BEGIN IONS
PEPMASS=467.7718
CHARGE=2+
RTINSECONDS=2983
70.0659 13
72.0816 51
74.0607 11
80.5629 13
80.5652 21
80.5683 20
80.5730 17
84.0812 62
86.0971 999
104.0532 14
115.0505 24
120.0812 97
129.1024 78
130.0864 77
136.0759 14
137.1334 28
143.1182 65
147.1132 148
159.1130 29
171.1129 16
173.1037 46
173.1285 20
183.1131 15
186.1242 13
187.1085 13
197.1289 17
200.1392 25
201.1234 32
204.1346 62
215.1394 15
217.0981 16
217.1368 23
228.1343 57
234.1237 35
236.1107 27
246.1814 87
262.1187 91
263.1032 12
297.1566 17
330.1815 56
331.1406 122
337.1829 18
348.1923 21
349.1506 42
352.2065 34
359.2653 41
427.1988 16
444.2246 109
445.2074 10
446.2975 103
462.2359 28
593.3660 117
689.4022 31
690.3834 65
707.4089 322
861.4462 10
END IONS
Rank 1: GGINFSLVK
Reliability: almost certain
Elemental formula: C43H71N11O12 | Calculated monoisotopic mass: 933.5284 Da | Backbone bonds with an ion: 7 of 8
What each peak is: immonium V at 72.0816, immonium K-NH3 at 84.0812, immonium L/I at 86.0971, b2 at 115.0505, immonium F at 120.0812, y1-H2O at 129.1024, y1-NH3 at 130.0864, internal GI-CO at 143.1182, y1 at 147.1132, internal GI at 171.1129, internal SL-CO at 173.1285, internal SL-H2O at 183.1131, a3 at 200.1392, internal SL at 201.1234, y4-NH3^2+ at 215.1394, b3 at 228.1343, internal NF-CO at 234.1237, y2 at 246.1814, internal NF at 262.1187, internal FSL-H2O at 330.1815, internal NFS-H2O at 331.1406, internal FSL at 348.1923, internal NFS at 349.1506, y3 at 359.2653, y4 at 446.2975, internal INFS at 462.2359, y5 at 593.3660, y6-H2O at 689.4022, y6-NH3 at 690.3834, y6 at 707.4089

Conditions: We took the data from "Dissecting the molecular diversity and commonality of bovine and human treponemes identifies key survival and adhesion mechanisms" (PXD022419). Sample details: organism: Treponema phagedenis; material: cell pellet. Digestion enzyme: trypsin. Spectra from Q Exactive.